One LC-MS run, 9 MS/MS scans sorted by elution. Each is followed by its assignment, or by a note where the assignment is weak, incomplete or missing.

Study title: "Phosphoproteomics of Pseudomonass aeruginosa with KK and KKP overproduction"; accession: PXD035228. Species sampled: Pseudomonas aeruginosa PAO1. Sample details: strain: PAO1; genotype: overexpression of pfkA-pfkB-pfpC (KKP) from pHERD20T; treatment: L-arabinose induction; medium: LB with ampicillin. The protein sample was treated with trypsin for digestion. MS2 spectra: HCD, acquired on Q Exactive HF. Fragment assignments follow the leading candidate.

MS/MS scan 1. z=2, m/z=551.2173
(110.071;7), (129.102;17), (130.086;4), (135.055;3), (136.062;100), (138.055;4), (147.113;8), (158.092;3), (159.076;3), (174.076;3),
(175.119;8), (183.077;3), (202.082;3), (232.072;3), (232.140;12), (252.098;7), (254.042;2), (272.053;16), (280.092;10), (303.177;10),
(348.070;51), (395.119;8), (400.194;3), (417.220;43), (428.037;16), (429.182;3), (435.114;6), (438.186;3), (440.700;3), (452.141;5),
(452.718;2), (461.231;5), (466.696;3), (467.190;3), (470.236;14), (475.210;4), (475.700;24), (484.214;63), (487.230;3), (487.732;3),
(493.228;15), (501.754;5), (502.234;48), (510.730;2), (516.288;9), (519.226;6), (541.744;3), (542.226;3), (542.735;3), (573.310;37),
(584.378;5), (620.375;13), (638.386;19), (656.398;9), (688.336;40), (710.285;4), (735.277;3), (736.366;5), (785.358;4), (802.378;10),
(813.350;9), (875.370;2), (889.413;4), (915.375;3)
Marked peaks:
175.119	y1
232.140	y2
303.177	y3
417.220	y4
516.288	y5
573.310	y6
688.336	y7
802.378	y8
158.092	y1-NH3
400.194	y4-NH3
785.358	y8-NH3
Suggested sequence: MS[+79.9663]NDGVNAGR with an M+1 precursor 99%
Explained intensity: 24%

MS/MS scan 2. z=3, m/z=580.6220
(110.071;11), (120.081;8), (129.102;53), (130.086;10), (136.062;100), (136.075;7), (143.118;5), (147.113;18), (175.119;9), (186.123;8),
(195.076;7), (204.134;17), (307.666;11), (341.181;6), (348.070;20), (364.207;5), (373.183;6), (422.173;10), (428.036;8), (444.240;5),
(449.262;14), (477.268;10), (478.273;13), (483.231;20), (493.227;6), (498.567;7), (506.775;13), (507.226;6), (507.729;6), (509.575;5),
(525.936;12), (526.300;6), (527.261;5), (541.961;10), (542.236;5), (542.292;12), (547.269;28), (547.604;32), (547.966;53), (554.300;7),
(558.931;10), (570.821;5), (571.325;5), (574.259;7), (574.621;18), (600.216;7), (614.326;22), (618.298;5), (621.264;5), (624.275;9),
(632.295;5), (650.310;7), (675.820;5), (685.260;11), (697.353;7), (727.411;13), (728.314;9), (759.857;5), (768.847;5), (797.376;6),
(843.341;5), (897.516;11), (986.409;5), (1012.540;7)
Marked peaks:
147.113	y1
204.134	y2
477.268	y5
614.326	y6
307.666	y6++
727.411	y7
364.207	y7++
897.516	y9
449.262	y9++
1012.540	y10
506.775	y10++
570.821	y11++
600.216	b4
728.314	b5
843.341	b6
422.173	b6++
507.226	b8++
632.295	b10++
675.820	b11++
797.376	b14++
129.102	y1-H2O
130.086	y1-NH3
186.123	y2-H2O
373.183	b6-H3PO4++
759.857	b13-H2O++
547.966	p-H3PO4+++
574.621	p-H2O+++
110.071	Imm-H
120.081	Imm-F
507.729	b8++ isotope
571.325	y11++ isotope
Suggested sequence: FRT[+79.9663]DKN[+0.9840]GIIHSSVGK 90%
Explained intensity: 48%

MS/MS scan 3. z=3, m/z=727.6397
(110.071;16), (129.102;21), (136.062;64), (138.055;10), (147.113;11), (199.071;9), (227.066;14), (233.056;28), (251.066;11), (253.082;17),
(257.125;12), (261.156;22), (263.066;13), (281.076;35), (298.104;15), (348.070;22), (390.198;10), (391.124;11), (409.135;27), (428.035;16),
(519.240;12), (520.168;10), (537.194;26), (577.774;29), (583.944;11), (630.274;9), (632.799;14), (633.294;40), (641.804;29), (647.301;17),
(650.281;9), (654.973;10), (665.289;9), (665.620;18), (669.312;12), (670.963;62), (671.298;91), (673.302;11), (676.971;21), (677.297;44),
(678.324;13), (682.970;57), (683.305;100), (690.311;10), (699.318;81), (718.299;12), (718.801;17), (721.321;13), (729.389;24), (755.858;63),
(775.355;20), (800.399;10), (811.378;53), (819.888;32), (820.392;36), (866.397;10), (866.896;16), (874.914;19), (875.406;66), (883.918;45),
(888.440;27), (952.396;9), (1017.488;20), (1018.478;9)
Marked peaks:
147.113	y1
261.156	y2
390.198	y3
519.240	y4
647.301	y5
775.355	y6
888.440	y7
1017.488	y8
577.774	y9++
641.804	y10++
699.318	y11++
755.858	y12++
819.888	y13++
883.918	y14++
129.102	y1-H2O
630.274	y5-NH3
632.799	y10-H2O++
633.294	y10-NH3++
690.311	y11-H2O++
811.378	y13-NH3++
874.914	y14-H2O++
875.406	y14-NH3++
110.071	Imm-H
820.392	y13++ isotope
Suggested sequence: MS[+79.9663]DQQLDQHELQQEENK with an M+1 precursor 98%
Explained intensity: 43%

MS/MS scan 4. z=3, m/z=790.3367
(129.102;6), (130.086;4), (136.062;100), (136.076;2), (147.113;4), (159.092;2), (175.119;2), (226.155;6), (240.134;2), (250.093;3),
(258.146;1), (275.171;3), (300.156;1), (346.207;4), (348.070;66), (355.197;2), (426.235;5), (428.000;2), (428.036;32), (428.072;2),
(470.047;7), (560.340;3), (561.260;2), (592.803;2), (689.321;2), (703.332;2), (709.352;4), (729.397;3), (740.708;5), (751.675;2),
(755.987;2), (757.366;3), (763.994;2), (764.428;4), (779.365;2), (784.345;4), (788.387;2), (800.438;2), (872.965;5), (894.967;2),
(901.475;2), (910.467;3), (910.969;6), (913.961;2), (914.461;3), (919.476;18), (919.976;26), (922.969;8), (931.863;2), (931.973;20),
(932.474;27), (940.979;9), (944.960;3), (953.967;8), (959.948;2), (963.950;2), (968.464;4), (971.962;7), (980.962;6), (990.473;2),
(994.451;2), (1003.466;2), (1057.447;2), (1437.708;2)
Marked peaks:
175.119	y1
561.260	y4
689.321	y5
788.387	y6
300.156	b3
779.365	b8
159.092	Imm-W
Suggested sequence: LGEVHDGAATT[+79.9663]DWM[+15.9949]VQEQER with an M+1 precursor 45%; alternatively LGEVHDGAAT[+79.9663]TDWM[+15.9949]VQEQER with an M+1 precursor 40%

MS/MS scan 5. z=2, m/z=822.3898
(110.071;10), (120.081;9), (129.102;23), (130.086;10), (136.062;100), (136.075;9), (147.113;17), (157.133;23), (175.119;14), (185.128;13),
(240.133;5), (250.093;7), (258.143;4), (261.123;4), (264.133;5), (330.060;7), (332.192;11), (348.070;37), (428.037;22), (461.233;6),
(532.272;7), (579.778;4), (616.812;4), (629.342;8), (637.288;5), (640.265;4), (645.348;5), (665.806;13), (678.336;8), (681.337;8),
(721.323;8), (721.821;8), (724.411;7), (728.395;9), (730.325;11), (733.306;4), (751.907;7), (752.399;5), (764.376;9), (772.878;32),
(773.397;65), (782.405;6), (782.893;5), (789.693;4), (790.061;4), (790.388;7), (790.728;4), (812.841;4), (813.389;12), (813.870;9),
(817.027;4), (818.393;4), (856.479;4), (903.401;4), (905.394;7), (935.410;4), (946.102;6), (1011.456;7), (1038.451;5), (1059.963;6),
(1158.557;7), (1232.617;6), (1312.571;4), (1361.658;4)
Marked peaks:
147.113	y1
332.192	y3
461.233	y4
532.272	y5
645.348	y6
1158.557	y10
579.778	y10++
637.288	y11++
665.806	y12++
730.325	y13++
185.128	b2
818.393	b8
1312.571	b12
129.102	y1-H2O
130.086	y1-NH3
258.143	y2-NH3
728.395	y7-H3PO4
856.479	y8-H3PO4
1232.617	y12-H3PO4
616.812	y12-H3PO4++
1361.658	y13-H3PO4
681.337	y13-H3PO4++
721.323	y13-H2O++
721.821	y13-NH3++
157.133	a2
773.397	p-H3PO4++
813.389	p-H2O++
813.870	p-NH3++
120.081	Imm-F
Suggested sequence: AIEGN[+0.9840]GFKT[+79.9663]LAEGQK 90%
Explained intensity: 45%

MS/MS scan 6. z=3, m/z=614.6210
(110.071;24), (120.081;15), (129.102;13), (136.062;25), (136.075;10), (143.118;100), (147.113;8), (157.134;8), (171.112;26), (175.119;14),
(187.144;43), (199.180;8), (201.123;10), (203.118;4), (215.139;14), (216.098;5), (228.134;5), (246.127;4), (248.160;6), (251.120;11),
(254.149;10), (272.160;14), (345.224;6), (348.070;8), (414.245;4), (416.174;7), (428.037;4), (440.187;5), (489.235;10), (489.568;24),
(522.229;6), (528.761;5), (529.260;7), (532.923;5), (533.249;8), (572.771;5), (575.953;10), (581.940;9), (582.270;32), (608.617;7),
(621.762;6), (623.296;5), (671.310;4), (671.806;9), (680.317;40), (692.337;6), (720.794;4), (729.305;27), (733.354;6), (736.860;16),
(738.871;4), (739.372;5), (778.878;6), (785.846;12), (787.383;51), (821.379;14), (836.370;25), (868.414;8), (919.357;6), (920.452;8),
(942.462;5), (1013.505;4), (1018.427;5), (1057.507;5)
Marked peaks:
175.119	y1
345.224	y3
919.357	y7
1018.427	y8
621.762	y10++
729.305	y12++
785.846	y13++
836.370	y14++
171.112	b2
272.160	b3
414.245	y4-H3PO4
692.337	y6-H3PO4
821.379	y7-H3PO4
920.452	y8-H3PO4
1057.507	y9-H3PO4
529.260	y9-H3PO4++
572.771	y10-H3PO4++
623.296	y11-H3PO4++
680.317	y12-H3PO4++
720.794	y12-NH3++
736.860	y13-H3PO4++
787.383	y14-H3PO4++
254.149	b3-H2O
143.118	a2
608.617	p-H2O+++
187.144	int(IT-CO)
215.139	int(IT)
216.098	int(NT)
228.134	int(IN)
440.187	int(NTSH)
110.071	Imm-H
136.075	Imm-Y
Suggested sequence: GITINTSHVEYDS[+79.9663]AVR 99%
Explained intensity: 64%

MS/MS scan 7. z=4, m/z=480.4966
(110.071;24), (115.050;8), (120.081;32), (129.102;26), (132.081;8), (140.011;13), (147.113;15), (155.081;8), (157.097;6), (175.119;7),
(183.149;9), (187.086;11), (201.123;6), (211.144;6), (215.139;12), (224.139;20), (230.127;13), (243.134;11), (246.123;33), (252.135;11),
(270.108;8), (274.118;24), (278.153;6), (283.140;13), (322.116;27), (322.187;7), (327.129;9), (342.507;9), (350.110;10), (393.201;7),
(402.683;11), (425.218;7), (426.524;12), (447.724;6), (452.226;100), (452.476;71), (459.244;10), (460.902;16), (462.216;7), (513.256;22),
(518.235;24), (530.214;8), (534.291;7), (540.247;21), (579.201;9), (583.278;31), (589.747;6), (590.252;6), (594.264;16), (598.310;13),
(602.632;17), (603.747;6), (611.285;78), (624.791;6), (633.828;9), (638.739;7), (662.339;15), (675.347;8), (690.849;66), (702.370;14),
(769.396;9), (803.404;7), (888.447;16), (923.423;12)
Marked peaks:
175.119	y1
322.187	y2
459.244	y3
230.127	y3++
702.370	y6
888.447	y7
513.256	y8++
342.507	y8+++
598.310	y10++
633.828	y11++
662.339	y12++
690.849	y13++
460.902	y13+++
602.632	y18+++
452.226	y18++++
211.144	b2
183.149	a2
270.108	int(PGD)
327.129	int(PGDG)
110.071	Imm-H
120.081	Imm-F
452.476	y18++++ isotope
Suggested sequence: LPGDGVGGAGLHWSGVHFR 99%
Explained intensity: 46%
Specificity: one end was not made by the enzyme

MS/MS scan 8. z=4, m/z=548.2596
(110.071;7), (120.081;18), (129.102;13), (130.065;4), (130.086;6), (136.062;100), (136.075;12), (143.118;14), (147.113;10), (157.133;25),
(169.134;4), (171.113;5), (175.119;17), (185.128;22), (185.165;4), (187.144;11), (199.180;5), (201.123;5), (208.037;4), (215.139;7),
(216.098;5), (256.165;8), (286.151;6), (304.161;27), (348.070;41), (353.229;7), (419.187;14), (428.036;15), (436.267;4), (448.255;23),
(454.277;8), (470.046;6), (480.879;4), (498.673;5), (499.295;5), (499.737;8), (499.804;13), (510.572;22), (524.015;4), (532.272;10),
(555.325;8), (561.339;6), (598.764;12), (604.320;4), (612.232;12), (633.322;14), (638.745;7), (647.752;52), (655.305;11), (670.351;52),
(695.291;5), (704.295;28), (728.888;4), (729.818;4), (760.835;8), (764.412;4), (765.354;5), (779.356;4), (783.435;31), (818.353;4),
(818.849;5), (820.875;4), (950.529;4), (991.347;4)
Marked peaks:
175.119	y1
304.161	y2
419.187	y3
532.272	y4
353.229	b3
454.277	b4
555.325	b5
670.351	b6
783.435	b7
286.151	y2-H2O
436.267	b4-H2O
950.529	b9-NH3
256.165	int(LAA)
Suggested sequence: RPVTTDLLAADS[+79.9663]GVT[+79.9663]LDER with an M+1 precursor 99%
Explained intensity: 24%

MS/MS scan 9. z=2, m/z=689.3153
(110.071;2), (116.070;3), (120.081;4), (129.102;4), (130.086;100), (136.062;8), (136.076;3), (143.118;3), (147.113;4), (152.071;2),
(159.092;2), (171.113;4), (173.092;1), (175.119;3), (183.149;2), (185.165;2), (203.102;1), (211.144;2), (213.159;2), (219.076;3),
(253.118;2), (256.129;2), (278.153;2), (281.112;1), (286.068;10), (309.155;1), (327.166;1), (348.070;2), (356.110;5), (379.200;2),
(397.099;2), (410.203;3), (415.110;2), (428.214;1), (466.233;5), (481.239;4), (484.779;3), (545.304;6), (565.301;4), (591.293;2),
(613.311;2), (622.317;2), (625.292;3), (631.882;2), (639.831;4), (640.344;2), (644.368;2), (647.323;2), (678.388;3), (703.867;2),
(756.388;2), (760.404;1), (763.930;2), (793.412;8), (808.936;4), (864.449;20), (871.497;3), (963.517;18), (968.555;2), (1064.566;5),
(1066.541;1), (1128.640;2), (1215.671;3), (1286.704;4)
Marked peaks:
147.113	y1
278.153	y2
379.200	y3
466.233	y4
565.301	y5
678.388	y6
793.412	y7
864.449	y8
963.517	y9
1064.566	y10
129.102	y1-H2O
130.086	y1-NH3
639.831	p-H3PO4++
143.118	int(VA-CO)
171.113	int(VA)
185.165	int(IV-CO)
213.159	int(IV)
Suggested sequence: MT[+79.9663]TVADIVSTMK with an M+1 precursor 98%
Explained intensity: 60%